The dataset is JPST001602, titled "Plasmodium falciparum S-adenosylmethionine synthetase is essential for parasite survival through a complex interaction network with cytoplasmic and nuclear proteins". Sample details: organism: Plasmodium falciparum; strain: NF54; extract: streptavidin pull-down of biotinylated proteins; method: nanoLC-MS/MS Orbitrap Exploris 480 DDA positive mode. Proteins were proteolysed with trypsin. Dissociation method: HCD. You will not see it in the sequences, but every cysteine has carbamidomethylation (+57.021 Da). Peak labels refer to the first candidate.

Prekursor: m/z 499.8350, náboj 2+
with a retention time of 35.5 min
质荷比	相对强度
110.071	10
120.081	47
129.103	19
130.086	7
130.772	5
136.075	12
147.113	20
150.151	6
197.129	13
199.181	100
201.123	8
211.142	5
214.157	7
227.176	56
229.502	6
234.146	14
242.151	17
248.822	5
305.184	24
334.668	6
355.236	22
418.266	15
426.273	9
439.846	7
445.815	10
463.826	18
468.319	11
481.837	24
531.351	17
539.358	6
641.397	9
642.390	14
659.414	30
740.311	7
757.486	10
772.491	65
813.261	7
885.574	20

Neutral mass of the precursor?
Computed: 997.655 Da. Method: (m/z − 1.00728) × 2.

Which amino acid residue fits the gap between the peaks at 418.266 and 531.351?
Between the peaks lies a gap of 113.085, matching leucine or isoleucine (L/I), for which the residue mass is 113.084.

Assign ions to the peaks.
147.113 is y1 +K, 234.146 is y2 +S, 305.184 is y3 +A, 418.266 is y4 +L, 531.351 is y5 +L, 659.414 is y6 +Q, 772.491 is y7 +I, 885.574 is y8 +L, 227.176 is b2 +IL, 468.319 is b4 +IQ, 129.103 is y1-H2O, 130.086 is y1-NH3, 201.123 is y4-NH3++, 641.397 is y6-H2O, 642.390 is y6-NH3, 199.181 is a2, 214.157 is internal-IQ-CO, 242.151 is internal-IQ, 355.236 is internal-LIQ, 426.273 is internal-QLLA

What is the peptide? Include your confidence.
ILIQLLASK, probability 0.99

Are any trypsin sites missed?
Missed cleavages: none.